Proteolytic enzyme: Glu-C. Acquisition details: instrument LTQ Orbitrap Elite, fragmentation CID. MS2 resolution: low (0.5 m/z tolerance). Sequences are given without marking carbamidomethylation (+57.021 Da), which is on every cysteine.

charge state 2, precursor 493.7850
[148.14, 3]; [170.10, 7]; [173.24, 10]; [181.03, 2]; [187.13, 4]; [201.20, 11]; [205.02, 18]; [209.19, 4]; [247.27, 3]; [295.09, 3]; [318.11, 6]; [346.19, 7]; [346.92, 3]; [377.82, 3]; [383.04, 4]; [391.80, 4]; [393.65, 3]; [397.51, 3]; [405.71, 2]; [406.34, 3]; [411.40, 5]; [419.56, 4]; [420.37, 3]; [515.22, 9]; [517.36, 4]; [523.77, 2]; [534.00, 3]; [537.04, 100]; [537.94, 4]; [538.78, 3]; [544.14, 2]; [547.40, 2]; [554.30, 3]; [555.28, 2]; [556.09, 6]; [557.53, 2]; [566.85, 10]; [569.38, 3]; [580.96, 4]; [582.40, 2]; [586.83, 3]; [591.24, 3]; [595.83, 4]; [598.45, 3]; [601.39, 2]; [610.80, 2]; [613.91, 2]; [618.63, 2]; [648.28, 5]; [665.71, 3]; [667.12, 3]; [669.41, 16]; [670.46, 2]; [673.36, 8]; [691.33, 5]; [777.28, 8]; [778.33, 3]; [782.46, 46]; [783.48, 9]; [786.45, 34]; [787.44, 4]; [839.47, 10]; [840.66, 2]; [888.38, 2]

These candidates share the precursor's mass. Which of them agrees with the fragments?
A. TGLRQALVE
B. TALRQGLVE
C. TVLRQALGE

Selected: C, TVLRQALGE. Series b and y, matched ions: 5 for A, 5 for B and 14 for C.

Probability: 99%
Peak identities: 148.14 y1 | 173.24 a2 | 187.13 y2-H2O | 201.20 b2 | 205.02 y2 | 318.11 y3 | 598.45 b5 | 669.41 b6 | 670.46 b6 M+1 | 673.36 y6 | 782.46 b7 | 783.48 b7 M+1 | 786.45 y7 | 787.44 y7 M+1 | 839.47 b8 | 840.66 b8 M+1